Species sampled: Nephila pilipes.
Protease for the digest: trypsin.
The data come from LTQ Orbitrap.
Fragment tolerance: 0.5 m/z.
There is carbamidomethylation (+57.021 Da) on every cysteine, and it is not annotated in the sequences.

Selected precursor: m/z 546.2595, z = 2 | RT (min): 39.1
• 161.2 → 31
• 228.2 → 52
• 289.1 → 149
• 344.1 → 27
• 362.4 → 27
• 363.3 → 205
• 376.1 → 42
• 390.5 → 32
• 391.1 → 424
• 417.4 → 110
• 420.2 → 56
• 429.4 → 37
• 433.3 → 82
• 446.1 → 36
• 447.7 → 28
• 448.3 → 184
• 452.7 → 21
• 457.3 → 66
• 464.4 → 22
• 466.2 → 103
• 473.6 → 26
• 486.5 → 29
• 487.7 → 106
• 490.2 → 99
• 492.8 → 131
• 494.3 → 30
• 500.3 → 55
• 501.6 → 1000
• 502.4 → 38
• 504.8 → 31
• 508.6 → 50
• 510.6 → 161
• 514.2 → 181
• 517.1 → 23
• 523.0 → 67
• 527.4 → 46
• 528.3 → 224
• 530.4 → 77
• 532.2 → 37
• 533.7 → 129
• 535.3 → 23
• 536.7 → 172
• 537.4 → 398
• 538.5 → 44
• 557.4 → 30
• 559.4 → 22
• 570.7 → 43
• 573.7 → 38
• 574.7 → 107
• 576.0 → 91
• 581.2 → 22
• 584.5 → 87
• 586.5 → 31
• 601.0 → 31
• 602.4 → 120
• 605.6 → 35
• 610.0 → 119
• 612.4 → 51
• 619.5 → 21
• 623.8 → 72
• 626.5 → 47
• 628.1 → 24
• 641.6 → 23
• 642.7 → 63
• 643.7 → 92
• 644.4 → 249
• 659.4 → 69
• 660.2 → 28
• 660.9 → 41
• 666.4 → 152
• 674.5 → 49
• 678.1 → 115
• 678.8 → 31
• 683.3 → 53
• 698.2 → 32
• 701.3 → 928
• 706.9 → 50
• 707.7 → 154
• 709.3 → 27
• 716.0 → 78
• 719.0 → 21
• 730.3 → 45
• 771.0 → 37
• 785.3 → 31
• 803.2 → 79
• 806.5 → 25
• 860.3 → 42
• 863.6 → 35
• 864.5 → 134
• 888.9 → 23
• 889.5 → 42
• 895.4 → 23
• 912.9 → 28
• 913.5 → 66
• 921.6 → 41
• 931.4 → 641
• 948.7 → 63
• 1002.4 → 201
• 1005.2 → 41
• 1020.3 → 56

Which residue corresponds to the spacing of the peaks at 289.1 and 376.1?
Here the gap is 87.0, a match for serine (S) with its residue mass of 87.0.

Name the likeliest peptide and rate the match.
{"GIGYGPGGGSGAAA": "99%"}

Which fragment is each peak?
161.2 is y2, 228.2 is b3, 289.1 is y4, 363.3 is a4, 376.1 is y5, 391.1 is b4, 420.2 is a5, 433.3 is y6, 448.3 is b5, 490.2 is y7, 537.4 is p-18^2+, 602.4 is b7, 644.4 is y9, 659.4 is b8, 660.2 is b8 M+1, 683.3 is y10-18, 698.2 is b9-18, 701.3 is y10, 785.3 is b10-18, 803.2 is b10, 860.3 is b11, 864.5 is y11, 931.4 is b12, 1002.4 is b13

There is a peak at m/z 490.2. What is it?
The ion observed at m/z 490.2 is y7. It represents the last 7 residues (GGSGAAA), charge 1+.